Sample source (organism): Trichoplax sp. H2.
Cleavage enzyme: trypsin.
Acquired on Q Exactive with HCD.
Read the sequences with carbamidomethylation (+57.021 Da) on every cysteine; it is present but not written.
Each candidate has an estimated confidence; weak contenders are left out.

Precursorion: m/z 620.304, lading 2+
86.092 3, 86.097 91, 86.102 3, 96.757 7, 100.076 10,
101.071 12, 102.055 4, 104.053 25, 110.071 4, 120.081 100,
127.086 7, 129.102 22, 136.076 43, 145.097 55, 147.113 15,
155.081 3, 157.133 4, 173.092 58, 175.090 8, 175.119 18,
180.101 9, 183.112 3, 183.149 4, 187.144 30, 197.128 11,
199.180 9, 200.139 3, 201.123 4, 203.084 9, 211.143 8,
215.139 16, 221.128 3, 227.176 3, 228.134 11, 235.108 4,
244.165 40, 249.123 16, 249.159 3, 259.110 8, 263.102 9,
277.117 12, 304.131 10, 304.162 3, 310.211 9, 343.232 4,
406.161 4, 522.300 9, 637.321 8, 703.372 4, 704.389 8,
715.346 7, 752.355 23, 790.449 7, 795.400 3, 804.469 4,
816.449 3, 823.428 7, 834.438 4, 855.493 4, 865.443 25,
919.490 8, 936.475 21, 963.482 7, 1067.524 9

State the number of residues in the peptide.
Its length is 11 residues.

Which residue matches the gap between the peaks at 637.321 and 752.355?
That is a gap of 115.034, so it matches aspartate (D) (residue mass 115.027).

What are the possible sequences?
#1 TAMALDDSLFR (confidence 0.99)

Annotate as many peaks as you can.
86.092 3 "unknown", 86.097 91 "imm(L/I)", 86.102 3 "unknown", 96.757 7 "unknown", 100.076 10 "unknown",
101.071 12 "unknown", 102.055 4 "unknown", 104.053 25 "imm(M)", 110.071 4 "unknown", 120.081 100 "imm(F)",
127.086 7 "unknown", 129.102 22 "unknown", 136.076 43 "unknown", 145.097 55 "a2", 147.113 15 "unknown",
155.081 3 "b2-H2O", 157.133 4 "unknown", 173.092 58 "b2", 175.090 8 "internal AM-CO", 175.119 18 "y1",
180.101 9 "unknown", 183.112 3 "internal SL-H2O", 183.149 4 "unknown", 187.144 30 "unknown", 197.128 11 "unknown",
199.180 9 "unknown", 200.139 3 "unknown", 201.123 4 "internal SL", 203.084 9 "internal AM", 211.143 8 "unknown",
215.139 16 "unknown", 221.128 3 "unknown", 227.176 3 "unknown", 228.134 11 "unknown", 235.108 4 "unknown",
244.165 40 "unknown", 249.123 16 "unknown", 249.159 3 "unknown", 259.110 8 "unknown", 263.102 9 "unknown",
277.117 12 "unknown", 304.131 10 "b3", 304.162 3 "unknown", 310.211 9 "unknown", 343.232 4 "unknown",
406.161 4 "unknown", 522.300 9 "y4", 637.321 8 "y5", 703.372 4 "unknown", 704.389 8 "unknown",
715.346 7 "unknown", 752.355 23 "y6", 790.449 7 "unknown", 795.400 3 "unknown", 804.469 4 "unknown",
816.449 3 "unknown", 823.428 7 "unknown", 834.438 4 "unknown", 855.493 4 "unknown", 865.443 25 "y7",
919.490 8 "unknown", 936.475 21 "y8", 963.482 7 "unknown", 1067.524 9 "y9"

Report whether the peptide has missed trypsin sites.
No site was missed.